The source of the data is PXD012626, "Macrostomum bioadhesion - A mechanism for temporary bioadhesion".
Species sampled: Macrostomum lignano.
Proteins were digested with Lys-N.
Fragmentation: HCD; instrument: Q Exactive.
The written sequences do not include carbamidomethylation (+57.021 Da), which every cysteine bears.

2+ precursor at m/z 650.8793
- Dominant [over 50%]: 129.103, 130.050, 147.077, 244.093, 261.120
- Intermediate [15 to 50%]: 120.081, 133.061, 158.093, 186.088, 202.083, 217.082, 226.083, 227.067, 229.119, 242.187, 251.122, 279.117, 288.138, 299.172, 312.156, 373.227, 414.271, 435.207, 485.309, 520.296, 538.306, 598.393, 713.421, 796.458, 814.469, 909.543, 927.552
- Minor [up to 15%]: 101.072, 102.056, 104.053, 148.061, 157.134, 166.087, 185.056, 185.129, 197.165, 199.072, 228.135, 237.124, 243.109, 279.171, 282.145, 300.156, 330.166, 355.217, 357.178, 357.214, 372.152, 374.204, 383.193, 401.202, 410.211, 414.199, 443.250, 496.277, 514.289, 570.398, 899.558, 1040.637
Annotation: {"y1": 147.077, "y2": 261.120, "y3": 374.204, "b4": 414.271, "b5": 485.309, "b6": 598.393, "b7": 713.421, "b7^2": 357.214, "b8": 814.469, "b9": 927.552, "b10": 1040.637, "y1-NH3": 130.050, "y2-H2O": 243.109, "y2-NH3": 244.093, "y3-NH3": 357.178, "b8-H2O": 796.458, "b9-H2O": 909.543, "a6": 570.398, "a9": 899.558, "int. AID": 300.156, "int. IDT-H2O": 312.156, "int. IDT": 330.166, "int. AIDT": 401.202, "int. IDTI": 443.250, "imm Q": 101.072}
Best hit: KTAIAIDTIINQ
Confidence: 0.99
Modified residues: none
Monoisotopic mass: 1299.7398 Da
Matched intensity: 45%
Backbone bonds with an ion: 8 of 11
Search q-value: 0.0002
Measured neutral mass: 1299.744 Da